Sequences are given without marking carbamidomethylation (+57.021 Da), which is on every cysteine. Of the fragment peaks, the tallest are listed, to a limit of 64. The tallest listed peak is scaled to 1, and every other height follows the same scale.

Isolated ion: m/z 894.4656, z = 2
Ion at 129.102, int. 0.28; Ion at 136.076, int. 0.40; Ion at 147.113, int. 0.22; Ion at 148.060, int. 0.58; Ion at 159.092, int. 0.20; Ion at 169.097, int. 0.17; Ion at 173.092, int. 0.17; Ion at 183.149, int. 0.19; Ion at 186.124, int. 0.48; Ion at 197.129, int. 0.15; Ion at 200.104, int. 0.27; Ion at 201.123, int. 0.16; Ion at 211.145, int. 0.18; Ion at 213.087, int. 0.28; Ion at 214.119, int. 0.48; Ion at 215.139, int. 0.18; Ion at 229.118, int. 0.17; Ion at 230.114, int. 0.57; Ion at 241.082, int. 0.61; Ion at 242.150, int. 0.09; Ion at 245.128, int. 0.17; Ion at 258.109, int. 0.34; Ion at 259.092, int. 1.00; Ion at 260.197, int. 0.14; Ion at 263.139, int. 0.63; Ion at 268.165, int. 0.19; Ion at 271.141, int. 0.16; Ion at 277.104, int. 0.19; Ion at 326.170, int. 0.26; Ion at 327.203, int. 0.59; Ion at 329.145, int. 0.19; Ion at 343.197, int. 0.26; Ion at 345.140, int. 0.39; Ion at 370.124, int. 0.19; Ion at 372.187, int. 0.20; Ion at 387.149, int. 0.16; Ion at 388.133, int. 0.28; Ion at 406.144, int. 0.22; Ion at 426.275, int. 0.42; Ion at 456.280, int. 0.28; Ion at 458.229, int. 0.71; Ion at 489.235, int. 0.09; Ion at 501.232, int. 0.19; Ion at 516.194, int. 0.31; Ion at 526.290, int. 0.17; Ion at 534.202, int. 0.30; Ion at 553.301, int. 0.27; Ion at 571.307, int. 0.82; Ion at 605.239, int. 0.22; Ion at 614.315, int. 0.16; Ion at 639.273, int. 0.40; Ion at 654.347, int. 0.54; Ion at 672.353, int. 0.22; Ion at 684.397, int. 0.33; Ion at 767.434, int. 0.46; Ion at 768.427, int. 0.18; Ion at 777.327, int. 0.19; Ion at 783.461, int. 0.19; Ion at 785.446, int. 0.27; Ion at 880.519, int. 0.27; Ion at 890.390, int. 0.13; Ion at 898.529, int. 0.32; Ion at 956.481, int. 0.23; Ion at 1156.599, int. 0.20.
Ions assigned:
y1 +E: 148.060
y2 +E: 277.104
y3 +E: 406.144
y4 +Q: 534.202
y5 +A: 605.239
y7 +TA: 777.327
b2 +ID: 229.118
b5 +TGA: 458.229
b6 +L: 571.307
b7 +I: 684.397
b8 +T: 785.446
b9 +L: 898.529
y2-H2O: 259.092
y3-H2O: 388.133
y4-H2O: 516.194
b6-H2O: 553.301
b8-H2O: 767.434
b9-H2O: 880.519
a2: 201.123
TGA internal: 230.114
GAL internal: 242.150
AAQ internal: 271.141
AQE internal: 329.145
TGAL internal: 343.197
DTGA internal: 345.140
TAAQ internal: 372.187
QEE internal: 387.149
Interpretation: IDTGALITLLTAAQEEE
Reliability: 0.99
Not ruled out: none found
Mods: none; Molecular formula: C77H130N18O30; Error: -1.9 ppm; Explained intensity: 47%; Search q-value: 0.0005; Organism: Psylliodes chrysocephalus; Neutral mass: 1786.917 Da; Stretches of unproven order: I1-D2, T3-A5, T11-A12

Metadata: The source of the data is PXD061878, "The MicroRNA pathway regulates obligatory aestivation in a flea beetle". Sample: Psylliodes chrysocephalus. Recorded for this sample: material: whole body, adult females (pool of 4). The protease here was trypsin. The peptide ions were fragmented by HCD; the mass spectrometer was Q Exactive.